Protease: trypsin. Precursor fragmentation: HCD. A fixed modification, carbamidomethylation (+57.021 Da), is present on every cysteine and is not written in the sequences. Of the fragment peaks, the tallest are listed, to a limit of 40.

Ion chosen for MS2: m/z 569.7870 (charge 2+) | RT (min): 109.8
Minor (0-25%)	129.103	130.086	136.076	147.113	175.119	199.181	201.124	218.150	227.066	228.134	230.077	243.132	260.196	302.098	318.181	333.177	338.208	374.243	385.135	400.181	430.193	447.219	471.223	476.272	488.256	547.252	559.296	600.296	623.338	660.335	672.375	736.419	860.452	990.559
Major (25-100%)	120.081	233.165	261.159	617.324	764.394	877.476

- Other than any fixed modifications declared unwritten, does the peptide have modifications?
  Yes. Modification list: acetylation on the N-terminus.

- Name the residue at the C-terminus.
  K = lysine.

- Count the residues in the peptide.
  The peptide is 10 residues long.

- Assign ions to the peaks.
  y1 +K at 147.113; y2 +L at 260.196; y4 +TD at 476.272; y5 +F at 623.338; y6 +L at 736.419; b3 +[Acetyl]-SDG at 302.098; y1-H2O at 129.103; y1-NH3 at 130.086; b2-H2O at 227.066; b4-H2O at 385.135; imm F at 120.081

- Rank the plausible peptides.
  1. [Acetyl]-SDGTLFTDLK, 99%

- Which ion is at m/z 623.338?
  m/z 623.338 is assigned as y5, that is, the last 5 residues (FTDLK), charge 1+.

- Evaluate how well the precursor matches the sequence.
  Since the calculated m/z is 569.7850, the error works out to +3.6 ppm.

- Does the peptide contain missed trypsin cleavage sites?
  None present.

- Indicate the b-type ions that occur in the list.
  b3.